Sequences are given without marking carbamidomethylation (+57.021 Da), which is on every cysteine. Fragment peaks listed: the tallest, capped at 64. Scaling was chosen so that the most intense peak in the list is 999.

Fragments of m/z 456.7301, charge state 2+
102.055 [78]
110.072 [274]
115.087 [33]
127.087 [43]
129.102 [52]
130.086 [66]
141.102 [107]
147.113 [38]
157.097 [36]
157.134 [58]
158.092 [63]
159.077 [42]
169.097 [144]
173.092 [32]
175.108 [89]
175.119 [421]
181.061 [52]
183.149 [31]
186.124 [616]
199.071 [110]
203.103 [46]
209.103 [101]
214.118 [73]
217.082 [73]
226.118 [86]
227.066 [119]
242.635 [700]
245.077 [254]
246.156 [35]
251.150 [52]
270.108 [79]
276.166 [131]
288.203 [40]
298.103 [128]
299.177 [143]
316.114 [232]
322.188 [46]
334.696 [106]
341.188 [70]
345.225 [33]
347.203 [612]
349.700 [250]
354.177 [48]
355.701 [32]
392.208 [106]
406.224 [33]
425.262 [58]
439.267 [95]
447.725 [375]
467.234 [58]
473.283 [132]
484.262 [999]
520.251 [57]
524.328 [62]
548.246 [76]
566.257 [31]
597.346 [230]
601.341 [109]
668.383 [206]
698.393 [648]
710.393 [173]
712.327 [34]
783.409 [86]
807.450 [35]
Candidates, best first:
1) EDALHATR | almost certain, 99%
Mods: none
Elemental formula: C37H61N13O14
Monoisotopic mass: 911.4461 Da
Mass error: -0.5 ppm
Share of listed intensity explained: 61%
Cleavages seen: 7 of 7
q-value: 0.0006
Residues whose order the peaks leave open: none
Peak annotations: a1 (102.055), immonium H (110.072), y1-NH3 (158.092), int. AT (173.092), y1 (175.119), int. HA (209.103), a2 (217.082), b2-H2O (227.066), y4(2+) (242.635), b2 (245.077), int. LH (251.150), y2 (276.166), b3-H2O (298.103), y5(2+) (299.177), b3 (316.114), int. ALH (322.188), y6(2+) (334.696), y3 (347.203), y7(2+) (392.208), precursor-H2O(2+) (447.725), y4-NH3 (467.234), y4 (484.262), b5-H2O (548.246), b5 (566.257), y5 (597.346), y6 (668.383), y7 (783.409)

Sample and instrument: Protease for the digest: trypsin. Acquired on Q Exactive HF.